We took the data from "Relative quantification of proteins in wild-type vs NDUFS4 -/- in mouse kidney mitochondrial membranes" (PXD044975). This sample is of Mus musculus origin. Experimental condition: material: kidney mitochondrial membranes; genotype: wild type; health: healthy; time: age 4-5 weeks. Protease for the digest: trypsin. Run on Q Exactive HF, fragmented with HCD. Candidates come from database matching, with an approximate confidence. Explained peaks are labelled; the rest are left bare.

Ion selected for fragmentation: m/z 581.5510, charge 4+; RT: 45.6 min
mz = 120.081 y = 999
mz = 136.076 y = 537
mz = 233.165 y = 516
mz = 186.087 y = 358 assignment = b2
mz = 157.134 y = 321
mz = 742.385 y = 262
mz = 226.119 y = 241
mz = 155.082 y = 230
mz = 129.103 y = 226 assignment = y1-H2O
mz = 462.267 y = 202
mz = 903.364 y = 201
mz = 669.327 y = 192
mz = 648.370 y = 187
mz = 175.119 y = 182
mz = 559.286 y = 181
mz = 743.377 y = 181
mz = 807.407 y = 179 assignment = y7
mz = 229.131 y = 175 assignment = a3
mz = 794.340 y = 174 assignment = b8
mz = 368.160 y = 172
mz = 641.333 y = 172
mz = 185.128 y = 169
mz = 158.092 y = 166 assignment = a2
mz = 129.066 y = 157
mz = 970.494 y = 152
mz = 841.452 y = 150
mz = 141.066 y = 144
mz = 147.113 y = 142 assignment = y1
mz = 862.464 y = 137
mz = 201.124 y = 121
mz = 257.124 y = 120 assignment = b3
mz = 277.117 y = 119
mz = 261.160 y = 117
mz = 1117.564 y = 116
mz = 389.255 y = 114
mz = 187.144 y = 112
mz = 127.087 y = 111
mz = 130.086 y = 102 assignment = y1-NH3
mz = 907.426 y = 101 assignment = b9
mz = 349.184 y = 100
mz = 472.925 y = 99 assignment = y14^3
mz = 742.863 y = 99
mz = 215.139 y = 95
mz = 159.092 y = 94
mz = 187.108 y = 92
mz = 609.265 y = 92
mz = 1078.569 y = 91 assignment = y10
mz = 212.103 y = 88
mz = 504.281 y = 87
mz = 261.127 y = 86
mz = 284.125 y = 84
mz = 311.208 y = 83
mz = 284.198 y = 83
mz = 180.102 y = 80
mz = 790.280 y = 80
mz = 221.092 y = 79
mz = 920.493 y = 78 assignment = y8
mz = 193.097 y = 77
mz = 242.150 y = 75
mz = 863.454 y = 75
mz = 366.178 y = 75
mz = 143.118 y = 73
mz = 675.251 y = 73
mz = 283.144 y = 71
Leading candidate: NAAGHLDDLPGALSALSDLHAHK
Confidence in the match: 90%
Molecular formula: C100H159N31O33
Calculated mass: 2322.1717 Da
Error: +1.4 ppm
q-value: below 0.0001
Observed mass: 2322.175 Da
Specificity: one end was not made by the enzyme
Residues whose order the peaks leave open: N1-A2, G4-D8, P10-L13, S14-A15, S17-H22